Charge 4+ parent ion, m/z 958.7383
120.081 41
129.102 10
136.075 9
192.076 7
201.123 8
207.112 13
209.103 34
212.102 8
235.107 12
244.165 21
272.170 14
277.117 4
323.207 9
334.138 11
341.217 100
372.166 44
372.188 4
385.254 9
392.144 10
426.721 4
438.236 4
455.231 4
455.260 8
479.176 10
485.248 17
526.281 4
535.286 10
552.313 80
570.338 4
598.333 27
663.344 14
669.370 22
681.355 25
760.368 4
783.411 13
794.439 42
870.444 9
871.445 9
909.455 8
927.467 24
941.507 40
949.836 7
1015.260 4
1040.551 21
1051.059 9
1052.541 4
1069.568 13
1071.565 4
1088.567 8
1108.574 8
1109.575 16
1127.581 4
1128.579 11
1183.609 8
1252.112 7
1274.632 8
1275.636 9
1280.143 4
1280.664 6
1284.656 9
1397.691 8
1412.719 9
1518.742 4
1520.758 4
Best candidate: AHYLLANSGLSFEDVDAFIKDLQTNQFLEPNPPK
Confidence in the match: firm, 99%
Modified residues: none | Explained intensity: 85% | Backbone bonds with an ion: 21 of 33 | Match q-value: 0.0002 | Source protein: Nucleoporin NIC96 (NIC96, P34077) | Protein's organism: Saccharomyces cerevisiae | Residues whose order the peaks leave open: A1-H2, F12-L22, P33-K34
Annotation: y3+ at 341.22; y5+ at 552.31; b3+ at 372.17; y7+ at 794.44; imm. F at 120.08; y8+ at 941.51; b2+ at 209.10; b5+ at 598.33; y6+ at 681.36; b9+ at 927.47; b6+ at 669.37; b10+ at 1040.55; y2+ at 244.17; b4+ at 485.25; b11-H2O+ at 1109.58; y6-H2O+ at 663.34; y9+ at 1069.57; internal SF-CO at 207.11; b7+ at 783.41; internal SF at 235.11; internal DAF at 334.14; y1-H2O+ at 129.10; internal FED at 392.14; internal SFED at 479.18; y9++ at 535.29; y11+ at 1284.66; y3-H2O+ at 323.21; b8+ M+1 at 871.45; b8+ at 870.44; y12+ at 1412.72; imm. Y at 136.08; internal PN at 212.10; y10+ at 1183.61; internal LS at 201.12; b9-H2O+ at 909.46; y4+ at 455.26; b11+ at 1127.58; internal FE at 277.12; b9-H2O++ at 455.23; b8-H2O++ at 426.72; y9-NH3+ at 1052.54; y9-H2O++ at 526.28; y4-NH3+ at 438.24; internal NSGL at 372.19; a5+ at 570.34

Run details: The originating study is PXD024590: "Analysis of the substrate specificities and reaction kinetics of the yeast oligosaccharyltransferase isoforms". Origin (species): Saccharomyces cerevisiae. Experimental condition: strain: BY4742 derivative; material: purified oligosaccharyltransferase complex; genotype: OST3 complex only (ost6 deletion, OST3 overexpression, OST4-1D4 tag); extract: tryptic peptides, EndoH deglycosylated. Digestion enzyme: trypsin. Note that the data were acquired on Q Exactive with HCD fragmentation.